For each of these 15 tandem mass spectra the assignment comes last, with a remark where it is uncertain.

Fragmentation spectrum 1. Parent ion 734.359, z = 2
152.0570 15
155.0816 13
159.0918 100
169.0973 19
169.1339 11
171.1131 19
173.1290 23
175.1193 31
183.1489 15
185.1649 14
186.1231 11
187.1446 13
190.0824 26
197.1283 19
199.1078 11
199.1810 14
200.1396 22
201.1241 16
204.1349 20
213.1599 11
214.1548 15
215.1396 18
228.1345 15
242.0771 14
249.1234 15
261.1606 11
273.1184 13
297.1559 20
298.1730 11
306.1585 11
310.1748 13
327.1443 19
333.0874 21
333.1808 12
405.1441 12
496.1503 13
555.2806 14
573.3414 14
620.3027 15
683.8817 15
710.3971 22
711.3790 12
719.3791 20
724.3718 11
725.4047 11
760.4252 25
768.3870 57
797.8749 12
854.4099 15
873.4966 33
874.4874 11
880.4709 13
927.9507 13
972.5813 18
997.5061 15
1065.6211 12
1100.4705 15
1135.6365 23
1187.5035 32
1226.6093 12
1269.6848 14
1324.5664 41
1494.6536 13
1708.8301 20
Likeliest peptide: [Carbamidomethyl]-DC[Carbamidomethyl]YVLSQLVGEK
Reliability: doubtful
Runners-up: D[Carbamidomethyl]C[Carbamidomethyl]YVLSQLVGEK (doubtful)
Ion assignments (best match): 873.4966 y8 | 760.4252 y7 | 1135.6365 y10 | 333.0874 b2 | 972.5813 y9 | 496.1503 b3 | 333.1808 y3

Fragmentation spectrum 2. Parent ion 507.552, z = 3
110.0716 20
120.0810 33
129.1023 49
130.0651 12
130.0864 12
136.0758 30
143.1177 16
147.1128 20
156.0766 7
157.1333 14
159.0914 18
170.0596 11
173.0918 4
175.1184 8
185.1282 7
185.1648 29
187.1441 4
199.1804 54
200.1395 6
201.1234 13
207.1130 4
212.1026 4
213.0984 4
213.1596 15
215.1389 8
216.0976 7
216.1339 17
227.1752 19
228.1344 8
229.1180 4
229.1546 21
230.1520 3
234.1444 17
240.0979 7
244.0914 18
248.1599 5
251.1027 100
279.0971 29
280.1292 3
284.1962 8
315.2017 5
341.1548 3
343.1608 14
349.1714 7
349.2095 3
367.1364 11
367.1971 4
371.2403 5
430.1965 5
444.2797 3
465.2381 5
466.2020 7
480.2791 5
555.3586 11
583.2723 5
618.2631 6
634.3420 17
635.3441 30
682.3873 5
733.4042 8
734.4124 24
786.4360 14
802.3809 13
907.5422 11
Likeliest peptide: [Carbamidomethyl]-GDHVWDGNSFDSK
Reliability: tentative
Runners-up: GDH[Carbamidomethyl]VWDGNSFDSK (doubtful)
Ion assignments (best match): 129.1023 y1-H2O | 120.0810 immonium F | 147.1128 y1 | 110.0716 immonium H | 159.0914 immonium W | 234.1444 y2 | 216.1339 y2-H2O | 130.0864 y1-NH3 | 367.1364 b3 | 349.1714 y3 | 466.2020 b4 | 583.2723 y5

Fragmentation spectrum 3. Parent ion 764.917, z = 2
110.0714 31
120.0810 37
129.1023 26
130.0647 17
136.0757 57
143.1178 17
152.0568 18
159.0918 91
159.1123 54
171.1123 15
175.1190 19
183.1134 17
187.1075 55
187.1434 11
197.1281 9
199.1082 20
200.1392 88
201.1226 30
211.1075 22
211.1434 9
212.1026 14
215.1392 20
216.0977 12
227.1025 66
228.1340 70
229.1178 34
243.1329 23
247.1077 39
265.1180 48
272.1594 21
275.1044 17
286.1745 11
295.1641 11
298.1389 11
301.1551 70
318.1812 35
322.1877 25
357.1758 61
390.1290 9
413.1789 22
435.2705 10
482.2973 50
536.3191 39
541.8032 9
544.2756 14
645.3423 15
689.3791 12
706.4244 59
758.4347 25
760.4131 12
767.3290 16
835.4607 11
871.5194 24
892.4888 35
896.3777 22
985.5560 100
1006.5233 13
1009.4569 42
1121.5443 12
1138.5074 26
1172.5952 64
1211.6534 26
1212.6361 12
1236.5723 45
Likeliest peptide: AVVHTHLLNPEWL
Reliability: confident
Runners-up: none found
Ion assignments: 985.5560 b9 | 159.0918 immonium W | 318.1812 y2 | 110.0714 immonium H | 1211.6534 b11 | 758.4347 b7 | 871.5194 b8 | 413.1789 int(PEW) | 143.1178 a2 | 171.1123 b2 | 645.3423 b6 | 544.2756 y4 | 541.8032 b10++

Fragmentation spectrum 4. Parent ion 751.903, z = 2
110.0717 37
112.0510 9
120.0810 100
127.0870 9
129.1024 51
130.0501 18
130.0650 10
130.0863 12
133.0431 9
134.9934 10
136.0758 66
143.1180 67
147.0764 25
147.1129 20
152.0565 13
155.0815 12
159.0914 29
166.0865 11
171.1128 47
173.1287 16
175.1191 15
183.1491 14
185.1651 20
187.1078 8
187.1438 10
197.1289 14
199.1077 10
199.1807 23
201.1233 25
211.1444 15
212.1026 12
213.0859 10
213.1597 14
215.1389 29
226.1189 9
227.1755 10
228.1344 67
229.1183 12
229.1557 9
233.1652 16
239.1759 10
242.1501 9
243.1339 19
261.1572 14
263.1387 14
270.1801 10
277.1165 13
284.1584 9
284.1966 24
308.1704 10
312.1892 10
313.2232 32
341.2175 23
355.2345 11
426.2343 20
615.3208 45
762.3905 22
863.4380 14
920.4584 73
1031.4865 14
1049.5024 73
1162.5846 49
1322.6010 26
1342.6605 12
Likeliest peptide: AVGLLEGTFPNTGAR
Reliability: confident
Runners-up: none found
Ion assignments: 120.0810 immonium F | 920.4584 y9 | 1049.5024 y10 | 143.1180 a2 | 228.1344 b3 | 1162.5846 y11 | 171.1128 b2 | 615.3208 y6 | 313.2232 a4 | 215.1389 int(LE-CO) | 284.1966 int(GLL) | 199.1807 int(LL-CO) | 341.2175 b4 | 762.3905 y7 | 243.1339 int(LE) | 175.1191 y1 | 1031.4865 y10-H2O | 863.4380 y8 | 212.1026 int(PN) | 227.1755 int(LL) | 270.1801 int(VGL)

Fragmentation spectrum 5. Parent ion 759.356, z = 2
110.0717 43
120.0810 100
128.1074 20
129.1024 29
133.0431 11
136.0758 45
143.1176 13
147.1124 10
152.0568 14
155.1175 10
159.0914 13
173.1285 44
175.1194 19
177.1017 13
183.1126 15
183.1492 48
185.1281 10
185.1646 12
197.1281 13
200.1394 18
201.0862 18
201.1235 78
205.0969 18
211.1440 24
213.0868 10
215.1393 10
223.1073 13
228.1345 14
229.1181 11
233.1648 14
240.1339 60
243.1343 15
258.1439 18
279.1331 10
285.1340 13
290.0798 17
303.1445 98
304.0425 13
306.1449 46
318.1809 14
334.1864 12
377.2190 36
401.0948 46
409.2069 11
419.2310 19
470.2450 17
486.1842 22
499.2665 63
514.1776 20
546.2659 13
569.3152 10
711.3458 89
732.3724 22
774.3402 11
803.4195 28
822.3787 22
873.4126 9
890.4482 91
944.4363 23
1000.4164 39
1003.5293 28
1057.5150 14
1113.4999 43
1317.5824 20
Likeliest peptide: VTGFLC[Carbamidomethyl]EPDPVHF
Reliability: confident
Runners-up: none found
Ion assignments: 120.0810 immonium F | 303.1445 y2 | 711.3458 y6 | 201.1235 b2 | 499.2665 y4 | 240.1339 b3-H2O | 306.1449 int(TGF) | 173.1285 a2 | 1113.4999 y9 | 110.0717 immonium H | 1000.4164 y8 | 822.3787 y7-H2O | 1317.5824 y11 | 419.2310 int(TGFL) | 205.0969 int(GF) | 258.1439 b3 | 290.0798 int(C[Carbamidomethyl]E) | 183.1126 b2-H2O | 318.1809 int(GFL) | 177.1017 int(GF-CO) | 546.2659 int(PDPVH) | 285.1340 y2-H2O | 197.1281 int(PV) | 334.1864 int(PVH) | 409.2069 int(PDPV) | 133.0431 immonium C(cam) | 213.0868 int(PD)

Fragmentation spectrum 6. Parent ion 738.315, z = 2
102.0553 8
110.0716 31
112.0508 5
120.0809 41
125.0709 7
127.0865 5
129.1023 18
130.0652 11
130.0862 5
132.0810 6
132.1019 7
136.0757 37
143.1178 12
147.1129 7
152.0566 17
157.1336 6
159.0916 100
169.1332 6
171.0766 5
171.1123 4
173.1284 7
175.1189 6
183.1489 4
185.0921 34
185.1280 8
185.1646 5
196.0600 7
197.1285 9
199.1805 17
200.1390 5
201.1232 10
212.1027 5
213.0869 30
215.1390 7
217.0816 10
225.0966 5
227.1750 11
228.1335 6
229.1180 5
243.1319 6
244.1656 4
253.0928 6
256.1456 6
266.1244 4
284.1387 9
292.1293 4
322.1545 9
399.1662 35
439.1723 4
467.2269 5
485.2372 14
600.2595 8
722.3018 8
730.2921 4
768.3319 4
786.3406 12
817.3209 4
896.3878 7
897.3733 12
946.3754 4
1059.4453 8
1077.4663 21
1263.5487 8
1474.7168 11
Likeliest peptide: DPWYQWDHSEL
Reliability: confident
Runners-up: none found
Ion assignments: 159.0916 immonium W | 136.0757 immonium Y | 399.1662 b3 | 185.0921 a2 | 110.0716 immonium H | 213.0869 b2 | 1077.4663 y8 | 485.2372 y4 | 786.3406 y6 | 897.3733 y7-NH3 | 217.0816 int(SE) | 284.1387 int(PW) | 600.2595 y5 | 1263.5487 y9 | 102.0553 immonium E | 1059.4453 y8-H2O | 896.3878 y7-H2O | 132.1019 y1 | 243.1319 y2-H2O | 256.1456 int(PW-CO) | 253.0928 int(DH) | 225.0966 int(HS) | 467.2269 y4-H2O | 768.3319 y6-H2O | 292.1293 int(YQ) | 439.1723 int(WDH)

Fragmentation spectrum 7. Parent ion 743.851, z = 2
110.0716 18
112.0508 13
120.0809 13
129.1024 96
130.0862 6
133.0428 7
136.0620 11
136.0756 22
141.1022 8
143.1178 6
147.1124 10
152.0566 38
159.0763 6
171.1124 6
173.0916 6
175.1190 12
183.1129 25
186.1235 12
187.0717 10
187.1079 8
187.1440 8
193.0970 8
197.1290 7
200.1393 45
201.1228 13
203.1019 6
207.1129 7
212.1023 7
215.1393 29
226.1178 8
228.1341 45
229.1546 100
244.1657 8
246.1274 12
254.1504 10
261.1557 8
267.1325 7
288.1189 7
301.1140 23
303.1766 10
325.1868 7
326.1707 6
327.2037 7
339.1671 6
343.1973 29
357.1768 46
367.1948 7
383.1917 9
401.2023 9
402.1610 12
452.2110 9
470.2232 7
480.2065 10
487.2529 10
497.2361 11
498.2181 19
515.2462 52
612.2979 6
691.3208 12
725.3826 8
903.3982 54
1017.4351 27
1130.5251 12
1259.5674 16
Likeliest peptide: [Carbamidomethyl]-VAELNPDENC[Carbamidomethyl]IR
Reliability: tentative
Runners-up: none found
Ion assignments: 129.1024 a1 | 903.3982 y7 | 357.1768 b3 | 200.1393 a2 | 228.1341 b2 | 1017.4351 y8 | 1259.5674 y10 | 175.1190 y1 | 1130.5251 y9 | 691.3208 y5 | 325.1868 int(LNP) | 133.0428 immonium C(cam) | 339.1671 b3-H2O

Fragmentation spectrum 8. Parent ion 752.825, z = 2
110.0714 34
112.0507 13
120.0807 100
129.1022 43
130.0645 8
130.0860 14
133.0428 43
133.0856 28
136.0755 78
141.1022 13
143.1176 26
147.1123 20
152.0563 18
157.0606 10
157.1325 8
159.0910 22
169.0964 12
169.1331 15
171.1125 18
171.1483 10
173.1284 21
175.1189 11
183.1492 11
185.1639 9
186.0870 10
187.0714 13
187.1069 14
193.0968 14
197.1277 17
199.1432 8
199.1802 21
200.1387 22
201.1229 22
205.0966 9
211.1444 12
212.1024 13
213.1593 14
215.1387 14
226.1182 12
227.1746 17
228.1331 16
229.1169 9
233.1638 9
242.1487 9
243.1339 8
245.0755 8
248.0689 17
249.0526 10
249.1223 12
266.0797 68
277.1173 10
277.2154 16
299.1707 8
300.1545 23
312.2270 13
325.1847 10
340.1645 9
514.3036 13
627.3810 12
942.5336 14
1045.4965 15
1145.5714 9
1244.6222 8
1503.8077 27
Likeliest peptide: AVQGMLDFDYVC[Carbamidomethyl]S
Reliability: tentative
Runners-up: none found
Ion assignments: 120.0807 immonium F | 136.0755 immonium Y | 266.0797 y2 | 133.0428 immonium C(cam) | 143.1176 a2 | 171.1125 b2 | 248.0689 y2-H2O | 299.1707 b3

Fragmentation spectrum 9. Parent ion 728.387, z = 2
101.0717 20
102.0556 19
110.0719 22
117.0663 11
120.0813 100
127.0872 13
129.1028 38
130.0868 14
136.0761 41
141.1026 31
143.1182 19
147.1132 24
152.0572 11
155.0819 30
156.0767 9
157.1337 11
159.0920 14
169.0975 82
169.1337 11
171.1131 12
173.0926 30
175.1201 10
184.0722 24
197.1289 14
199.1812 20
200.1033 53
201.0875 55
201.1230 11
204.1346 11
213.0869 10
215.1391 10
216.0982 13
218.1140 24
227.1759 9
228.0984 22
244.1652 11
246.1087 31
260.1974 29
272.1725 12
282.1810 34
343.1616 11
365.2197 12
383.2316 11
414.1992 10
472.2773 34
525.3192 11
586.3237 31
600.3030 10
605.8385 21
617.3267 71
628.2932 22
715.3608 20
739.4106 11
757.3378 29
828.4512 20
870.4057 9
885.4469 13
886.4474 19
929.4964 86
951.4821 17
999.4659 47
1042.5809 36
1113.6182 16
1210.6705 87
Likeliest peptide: [Carbamidomethyl]-STPAITLENPDIK
Reliability: leaning
Runners-up: none found
Ion assignments: 1210.6705 y11 | 929.4964 y8 | 129.1028 y1-H2O | 1042.5809 y9 | 282.1810 int(PAI) | 472.2773 y4 | 246.1087 b2 | 586.3237 y5 | 260.1974 y2 | 218.1140 a2 | 147.1132 y1 | 228.0984 b2-H2O | 605.8385 y11++ | 715.3608 y6 | 828.4512 y7 | 102.0556 immonium E | 1113.6182 y10 | 130.0868 y1-NH3 | 383.2316 int(TPAI) | 117.0663 a1 | 343.1616 b3 | 414.1992 b4

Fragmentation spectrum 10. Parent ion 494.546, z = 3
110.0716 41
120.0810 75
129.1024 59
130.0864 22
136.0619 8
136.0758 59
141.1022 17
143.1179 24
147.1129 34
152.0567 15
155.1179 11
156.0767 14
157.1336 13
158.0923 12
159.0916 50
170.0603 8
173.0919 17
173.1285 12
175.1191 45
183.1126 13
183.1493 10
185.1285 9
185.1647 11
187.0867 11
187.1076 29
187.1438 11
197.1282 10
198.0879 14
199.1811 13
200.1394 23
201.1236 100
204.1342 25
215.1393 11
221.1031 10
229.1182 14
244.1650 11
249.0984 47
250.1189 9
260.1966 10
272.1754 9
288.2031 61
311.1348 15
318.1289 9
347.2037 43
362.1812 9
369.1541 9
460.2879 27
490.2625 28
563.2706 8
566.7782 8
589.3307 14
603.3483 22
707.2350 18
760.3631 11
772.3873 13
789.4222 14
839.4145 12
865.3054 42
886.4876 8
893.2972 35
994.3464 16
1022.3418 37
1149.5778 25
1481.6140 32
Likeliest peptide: NYLYDGEEIATR, carrying a calcium ion in place of two protons (+37.947 Da) at an undetermined site
Reliability: tentative
Runners-up: none found
Ion assignments: 136.0758 immonium Y | 175.1191 y1 | 347.2037 y3 | 865.3054 a7 | 1022.3418 b8 | 893.2972 b7 | 1481.6140 parent | 460.2879 y4 | 707.2350 b5 | 994.3464 a8 | 589.3307 y5 | 158.0923 y1-NH3 | 250.1189 a2

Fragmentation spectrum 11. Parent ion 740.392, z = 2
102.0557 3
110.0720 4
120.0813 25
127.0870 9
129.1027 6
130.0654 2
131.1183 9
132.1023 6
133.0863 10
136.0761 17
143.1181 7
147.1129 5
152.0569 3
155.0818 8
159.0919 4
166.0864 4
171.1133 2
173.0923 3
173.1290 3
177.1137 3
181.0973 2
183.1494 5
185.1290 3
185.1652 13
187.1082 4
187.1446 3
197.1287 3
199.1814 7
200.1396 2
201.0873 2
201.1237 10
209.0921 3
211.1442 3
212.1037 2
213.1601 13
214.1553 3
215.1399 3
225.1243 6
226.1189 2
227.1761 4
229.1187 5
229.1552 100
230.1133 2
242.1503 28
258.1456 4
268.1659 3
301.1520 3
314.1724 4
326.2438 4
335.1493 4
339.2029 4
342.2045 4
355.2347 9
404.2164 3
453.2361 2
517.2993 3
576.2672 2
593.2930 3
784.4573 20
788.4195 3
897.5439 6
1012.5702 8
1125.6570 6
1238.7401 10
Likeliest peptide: VILAEFDYTAQPL
Reliability: tentative
Runners-up: none found
Ion assignments: 229.1552 y2 | 120.0813 immonium F | 136.0761 immonium Y | 213.1601 b2 | 185.1652 a2 | 132.1023 y1 | 339.2029 y3-H2O | 314.1724 int(LAE) | 326.2438 b3 | 211.1442 y2-H2O | 102.0557 immonium E | 301.1520 int(TAQ) | 788.4195 b7

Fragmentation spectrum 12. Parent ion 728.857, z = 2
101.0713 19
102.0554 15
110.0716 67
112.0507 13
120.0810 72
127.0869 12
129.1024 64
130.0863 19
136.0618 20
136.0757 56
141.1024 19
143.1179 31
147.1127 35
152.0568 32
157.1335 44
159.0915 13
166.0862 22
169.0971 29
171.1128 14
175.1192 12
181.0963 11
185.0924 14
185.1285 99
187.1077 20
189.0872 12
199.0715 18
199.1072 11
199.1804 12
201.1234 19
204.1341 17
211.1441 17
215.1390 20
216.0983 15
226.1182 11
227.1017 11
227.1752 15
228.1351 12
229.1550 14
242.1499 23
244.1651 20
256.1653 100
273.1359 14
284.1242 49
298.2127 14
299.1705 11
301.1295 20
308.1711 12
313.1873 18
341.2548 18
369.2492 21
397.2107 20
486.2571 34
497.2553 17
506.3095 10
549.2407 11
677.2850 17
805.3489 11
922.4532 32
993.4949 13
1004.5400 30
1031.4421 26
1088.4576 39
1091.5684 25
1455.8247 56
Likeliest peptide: LAALGPEGAHGDTTF
Reliability: confident
Runners-up: none found
Ion assignments: 256.1653 b3 | 185.1285 b2 | 120.0810 immonium F | 110.0716 immonium H | 284.1242 int(GPE) | 157.1335 a2 | 1088.4576 y11 | 1031.4421 y10 | 242.1499 int(ALG) | 166.0862 y1 | 369.2492 b4 | 397.2107 int(LGPE) | 341.2548 a4 | 313.1873 int(AALG) | 677.2850 y6 | 102.0554 immonium E | 805.3489 y8 | 549.2407 int(PEGAHG)

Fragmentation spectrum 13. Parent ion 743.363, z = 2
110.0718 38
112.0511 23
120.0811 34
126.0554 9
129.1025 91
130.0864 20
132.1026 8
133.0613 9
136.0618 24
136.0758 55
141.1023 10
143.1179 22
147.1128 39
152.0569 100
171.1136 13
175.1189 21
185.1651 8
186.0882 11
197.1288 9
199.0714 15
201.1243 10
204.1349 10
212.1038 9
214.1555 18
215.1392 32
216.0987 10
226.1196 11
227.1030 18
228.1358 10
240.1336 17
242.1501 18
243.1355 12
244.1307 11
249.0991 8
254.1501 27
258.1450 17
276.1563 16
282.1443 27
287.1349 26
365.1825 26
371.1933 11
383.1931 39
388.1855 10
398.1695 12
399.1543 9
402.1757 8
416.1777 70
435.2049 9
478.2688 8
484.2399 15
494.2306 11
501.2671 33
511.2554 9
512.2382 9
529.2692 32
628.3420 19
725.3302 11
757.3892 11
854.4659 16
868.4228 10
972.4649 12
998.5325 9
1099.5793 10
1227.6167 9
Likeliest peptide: AVQSQGFIGYC[Carbamidomethyl]QK
Reliability: tentative
Runners-up: NIIHGSDSVESAEK (doubtful)
Ion assignments (best match): 129.1025 y1-H2O | 136.0758 immonium Y | 147.1128 y1 | 120.0811 immonium F | 282.1443 b3-NH3 | 143.1179 a2 | 130.0864 y1-NH3 | 258.1450 y2-NH3 | 171.1136 b2 | 972.4649 y8 | 435.2049 y3

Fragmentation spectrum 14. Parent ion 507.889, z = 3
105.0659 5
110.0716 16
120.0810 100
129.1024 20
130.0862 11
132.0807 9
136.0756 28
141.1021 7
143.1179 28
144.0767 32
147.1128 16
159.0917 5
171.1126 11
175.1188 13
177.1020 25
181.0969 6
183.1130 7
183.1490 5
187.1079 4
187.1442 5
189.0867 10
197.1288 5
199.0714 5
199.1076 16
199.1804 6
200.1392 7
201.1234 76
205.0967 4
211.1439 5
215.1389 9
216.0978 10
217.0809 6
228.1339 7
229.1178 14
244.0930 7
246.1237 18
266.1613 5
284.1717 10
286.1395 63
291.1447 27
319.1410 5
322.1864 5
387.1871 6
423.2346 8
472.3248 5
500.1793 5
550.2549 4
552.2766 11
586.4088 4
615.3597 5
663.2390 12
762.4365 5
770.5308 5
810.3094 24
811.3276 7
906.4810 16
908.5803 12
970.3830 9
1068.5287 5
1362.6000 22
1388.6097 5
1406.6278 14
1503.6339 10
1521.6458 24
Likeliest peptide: DTINPLYDETFR + a calcium ion in place of two protons (+37.947 Da) (site open)
Reliability: leaning
Runners-up: none found
Ion assignments: 120.0810 immonium F | 136.0756 immonium Y | 1521.6458 parent | 1406.6278 y11 | 175.1188 y1 | 552.2766 y4 | 189.0867 a2 | 970.3830 b8 | 423.2346 y3 | 217.0809 b2 | 199.0714 b2-H2O | 322.1864 y2 | 1388.6097 y11-H2O

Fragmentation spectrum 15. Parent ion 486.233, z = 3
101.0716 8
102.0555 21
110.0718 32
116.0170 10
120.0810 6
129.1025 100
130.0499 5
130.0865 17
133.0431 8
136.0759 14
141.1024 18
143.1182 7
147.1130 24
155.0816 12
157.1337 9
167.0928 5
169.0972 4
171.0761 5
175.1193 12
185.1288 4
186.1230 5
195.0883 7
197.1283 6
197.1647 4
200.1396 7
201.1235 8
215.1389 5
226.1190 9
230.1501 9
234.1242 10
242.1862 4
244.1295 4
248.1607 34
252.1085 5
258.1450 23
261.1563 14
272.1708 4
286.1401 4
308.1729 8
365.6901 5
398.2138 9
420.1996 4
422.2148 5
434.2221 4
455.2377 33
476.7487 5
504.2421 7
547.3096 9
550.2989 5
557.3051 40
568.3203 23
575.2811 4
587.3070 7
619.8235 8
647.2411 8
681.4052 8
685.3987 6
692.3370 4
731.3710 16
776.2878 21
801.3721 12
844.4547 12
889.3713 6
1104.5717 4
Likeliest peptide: [Carbamidomethyl]-KGDEC[Carbamidomethyl]ELLGHNK
Reliability: tentative
Runners-up: K[Carbamidomethyl]GDEC[Carbamidomethyl]ELLGHNK (doubtful)
Ion assignments (best match): 129.1025 y1-H2O | 455.2377 y4 | 110.0718 immonium H | 147.1130 y1 | 568.3203 y5 | 776.2878 b6 | 102.0555 immonium E | 130.0865 y1-NH3 | 261.1563 y2 | 226.1190 b2-NH3 | 398.2138 y3 | 133.0431 immonium C(cam) | 647.2411 b5 | 681.4052 y6 | 308.1729 int(LGH) | 889.3713 b7 | 186.1230 b1 | 422.2148 int(LGHN) | 171.0761 b3-NH3++ | 244.1295 y2-NH3

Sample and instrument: This one is from Mus musculus. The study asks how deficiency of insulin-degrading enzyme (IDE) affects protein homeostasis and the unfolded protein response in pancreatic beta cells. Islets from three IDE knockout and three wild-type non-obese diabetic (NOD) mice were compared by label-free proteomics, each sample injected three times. Islets (~100 per mouse) lysed in RIPA, ethanol-precipitated, reduced/alkylated (TCEP/CAA), trypsin digested; nanoLC on 50 cm C18 column, 180 min gradient, Q Exactive Plus, top-10 data-dependent HCD, triplicate injections. Proteolysis: trypsin. Where isotope peaks gave a fragment's charge, it was converted to its singly charged m/z.